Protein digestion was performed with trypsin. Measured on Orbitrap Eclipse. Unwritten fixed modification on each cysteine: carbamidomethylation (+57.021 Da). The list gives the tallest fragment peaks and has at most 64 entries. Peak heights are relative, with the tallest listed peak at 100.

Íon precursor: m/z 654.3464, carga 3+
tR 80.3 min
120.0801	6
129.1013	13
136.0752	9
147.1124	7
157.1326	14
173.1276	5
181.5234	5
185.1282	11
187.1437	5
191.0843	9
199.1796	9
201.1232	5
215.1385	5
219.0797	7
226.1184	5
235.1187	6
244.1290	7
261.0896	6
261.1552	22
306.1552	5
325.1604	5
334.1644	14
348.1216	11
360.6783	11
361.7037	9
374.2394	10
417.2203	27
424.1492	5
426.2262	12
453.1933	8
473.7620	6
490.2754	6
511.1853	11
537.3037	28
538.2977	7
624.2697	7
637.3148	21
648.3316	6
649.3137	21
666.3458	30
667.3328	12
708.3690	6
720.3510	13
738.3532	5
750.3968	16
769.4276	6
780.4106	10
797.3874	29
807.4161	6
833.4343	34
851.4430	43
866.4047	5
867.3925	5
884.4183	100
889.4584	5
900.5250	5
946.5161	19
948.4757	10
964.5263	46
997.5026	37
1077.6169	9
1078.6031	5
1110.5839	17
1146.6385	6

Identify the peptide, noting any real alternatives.
IAPHAM[Oxidation]ITLISMEYLNK
Assignment confidence: confident

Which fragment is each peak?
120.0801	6 [unassigned]
129.1013	13 [y1-H2O]
136.0752	9 [Imm-Y]
147.1124	7 [y1]
157.1326	14 [a2]
173.1276	5 [internal IS-CO]
181.5234	5 [unassigned]
185.1282	11 [b2]
187.1437	5 [internal IT-CO]
191.0843	9 [internal AM[Oxidation]-CO]
199.1796	9 [unassigned]
201.1232	5 [internal IS]
215.1385	5 [internal IT]
219.0797	7 [internal AM[Oxidation]]
226.1184	5 [unassigned]
235.1187	6 [internal PH]
244.1290	7 [y2-NH3]
261.0896	6 [internal ME]
261.1552	22 [y2]
306.1552	5 [internal APH]
325.1604	5 [y5-NH3²⁺]
334.1644	14 [unassigned]
348.1216	11 [internal SME]
360.6783	11 [unassigned]
361.7037	9 [unassigned]
374.2394	10 [y3]
417.2203	27 [b8-H2O²⁺]
424.1492	5 [unassigned]
426.2262	12 [b8²⁺]
453.1933	8 [internal PHAM[Oxidation]]
473.7620	6 [b9-H2O²⁺]
490.2754	6 [b5]
511.1853	11 [internal SMEY]
537.3037	28 [y4]
538.2977	7 [unassigned]
624.2697	7 [unassigned]
637.3148	21 [b6]
648.3316	6 [unassigned]
649.3137	21 [y5-NH3]
666.3458	30 [y5]
667.3328	12 [unassigned]
708.3690	6 [unassigned]
720.3510	13 [unassigned]
738.3532	5 [unassigned]
750.3968	16 [b7]
769.4276	6 [unassigned]
780.4106	10 [unassigned]
797.3874	29 [y6]
807.4161	6 [unassigned]
833.4343	34 [b8-H2O]
851.4430	43 [b8]
866.4047	5 [y7-H2O]
867.3925	5 [y7-NH3]
884.4183	100 [y7]
889.4584	5 [unassigned]
900.5250	5 [b9-CH4SO]
946.5161	19 [b9-H2O]
948.4757	10 [unassigned]
964.5263	46 [b9]
997.5026	37 [y8]
1077.6169	9 [b10]
1078.6031	5 [unassigned]
1110.5839	17 [y9]
1146.6385	6 [b11-H2O]

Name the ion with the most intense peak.
The ion observed at m/z 884.4183 is y7. It represents the last 7 residues (SMEYLNK), charge 1+.